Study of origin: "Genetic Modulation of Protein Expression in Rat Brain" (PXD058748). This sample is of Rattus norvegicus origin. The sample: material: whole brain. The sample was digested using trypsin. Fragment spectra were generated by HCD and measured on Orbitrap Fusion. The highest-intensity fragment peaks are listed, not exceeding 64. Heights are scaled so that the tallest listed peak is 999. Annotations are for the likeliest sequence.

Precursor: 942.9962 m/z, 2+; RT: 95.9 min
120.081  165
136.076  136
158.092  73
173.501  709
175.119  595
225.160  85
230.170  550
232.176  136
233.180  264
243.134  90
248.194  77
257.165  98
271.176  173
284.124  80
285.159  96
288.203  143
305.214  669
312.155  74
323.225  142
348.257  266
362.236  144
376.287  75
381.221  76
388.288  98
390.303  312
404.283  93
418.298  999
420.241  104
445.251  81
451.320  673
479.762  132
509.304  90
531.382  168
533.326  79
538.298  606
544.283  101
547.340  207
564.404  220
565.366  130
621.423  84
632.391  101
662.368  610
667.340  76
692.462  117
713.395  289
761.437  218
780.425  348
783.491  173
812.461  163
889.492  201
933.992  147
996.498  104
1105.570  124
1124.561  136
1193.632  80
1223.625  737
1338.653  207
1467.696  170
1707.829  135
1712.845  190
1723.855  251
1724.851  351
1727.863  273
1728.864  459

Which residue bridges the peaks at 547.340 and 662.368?
Subtraction gives 115.028, which matches the residue mass of aspartate (D) (115.027).

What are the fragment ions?
175.119 → y(1)
288.203 → y(2)
538.298 → y(4)
667.340 → y(5)
780.425 → y(6)
996.498 → y(8)
1124.561 → y(9)
1223.625 → y(10)
1338.653 → y(11)
1467.696 → y(12)
418.298 → b(1)
547.340 → b(2)
662.368 → b(3)
761.437 → b(4)
889.492 → b(5)
1105.570 → b(7)
158.092 → y(1)-NH3
271.176 → y(2)-NH3
390.303 → a(1)
933.992 → precursor-H2O^2
243.134 → internal EI
136.076 → imm(Y)
305.214 → cleaved tag

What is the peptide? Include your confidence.
[TMTpro]-LEDVQSEIESYLR - 99%